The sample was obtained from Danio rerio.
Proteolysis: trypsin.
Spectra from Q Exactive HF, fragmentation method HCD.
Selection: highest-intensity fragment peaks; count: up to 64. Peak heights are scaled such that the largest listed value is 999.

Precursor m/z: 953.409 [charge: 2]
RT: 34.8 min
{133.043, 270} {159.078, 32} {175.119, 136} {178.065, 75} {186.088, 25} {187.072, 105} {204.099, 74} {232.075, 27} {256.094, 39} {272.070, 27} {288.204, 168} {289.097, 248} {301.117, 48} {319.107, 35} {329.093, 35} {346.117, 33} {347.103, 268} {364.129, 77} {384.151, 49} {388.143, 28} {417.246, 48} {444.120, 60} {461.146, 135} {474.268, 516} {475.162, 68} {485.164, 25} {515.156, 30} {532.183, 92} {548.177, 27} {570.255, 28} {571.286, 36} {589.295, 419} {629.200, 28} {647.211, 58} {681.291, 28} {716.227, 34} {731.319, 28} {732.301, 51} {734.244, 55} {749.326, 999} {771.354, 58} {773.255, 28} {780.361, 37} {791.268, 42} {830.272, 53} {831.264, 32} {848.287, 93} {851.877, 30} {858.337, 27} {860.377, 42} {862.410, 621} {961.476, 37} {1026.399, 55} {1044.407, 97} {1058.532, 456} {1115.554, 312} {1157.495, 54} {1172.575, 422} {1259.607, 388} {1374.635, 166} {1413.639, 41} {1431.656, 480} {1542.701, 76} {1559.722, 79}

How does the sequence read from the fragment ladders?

At charge 2+, a precursor m/z of 953.409 gives a neutral mass of 1904.803 Da.

We read the y series from the C-terminus, starting from water plus a proton (19.018):
y1 175.119: +156.101 = R
y2 288.204: +113.085 = L/I
y3 417.246: +129.042 = E
y4 474.268: +57.022 = G
y5 589.295: +115.027 = possibly D
y6 749.326: +160.031 = C(+57.02)
y7 862.410: +113.084 = L/I
y8 961.476: +99.066 = V
y9 1058.532: +97.056 = P
y10 1115.554: +57.022 = G
y11 1172.575: +57.021 = G
y12 1259.607: +87.032 = S
y13 1374.635: +115.028 = D
y14 1431.656: +57.021 = G
y15 1559.722: +128.066 = Q
Last y ion to whole peptide (MH+): 346.09 = an open gap

b ladder from the N-terminus, baseline proton = 1.007:
b? 187.072: +186.065 = a gap, perhaps W, or A + D, or E + G
b? 347.103: +160.031 = C(+57.02)
b? 475.162: +128.059 = Q
b? 532.183: +57.021 = G
b? 647.211: +115.028 = D
b? 734.244: +87.033 = S
b? 791.268: +57.024 = G
b? 848.287: +57.019 = G
b? 1044.407: +196.120 = a gap, perhaps P + V
b? 1157.495: +113.088 = L/I

Together the steps give <186.065>C(+57.02)QGDSGGPVLC(+57.02)<115.027>GELR, with each open stretch written as its mass. Any L could be I.

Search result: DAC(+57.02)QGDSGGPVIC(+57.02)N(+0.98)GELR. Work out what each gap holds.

DA accounts for the 186.065 gap (calc. 186.064).
N(+0.98) accounts for the 115.027 gap (calc. 115.027).
Peptide mass: 1904.799 Da (calculated).

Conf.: 99%
Assigned peaks:
mz,ion
133.043,imm. C(cam)
159.078,a_2+
175.119,y_1+
186.088,internal-QG
187.072,b_2+
232.075,internal-AC(+57.02)
288.204,y_2+
289.097,internal-C(+57.02)Q
301.117,internal-QGD
319.107,a_3+
329.093,b_3-H2O+
346.117,internal-C(+57.02)QG
347.103,b_3+
417.246,y_3+
461.146,internal-C(+57.02)QGD
474.268,y_4+
475.162,b_4+
515.156,b_5-NH3+
532.183,b_5+
571.286,y_5-H2O+
589.295,y_5+
629.200,b_6-H2O+
647.211,b_6+
716.227,b_7-H2O+
731.319,y_6-H2O+
732.301,y_6-NH3+
734.244,b_7+
749.326,y_6+
771.354,y_15-H2O++
773.255,b_8-H2O+
780.361,y_15++
791.268,b_8+
830.272,b_9-H2O+
831.264,b_9-NH3+
848.287,b_9+
860.377,y_16++
862.410,y_7+
961.476,y_8+
1026.399,b_11-H2O+
1044.407,b_11+
1058.532,y_9+
1115.554,y_10+
1157.495,b_12+
1172.575,y_11+
1259.607,y_12+
1374.635,y_13+
1413.639,y_14-H2O+
1431.656,y_14+
1542.701,y_15-NH3+
1559.722,y_15+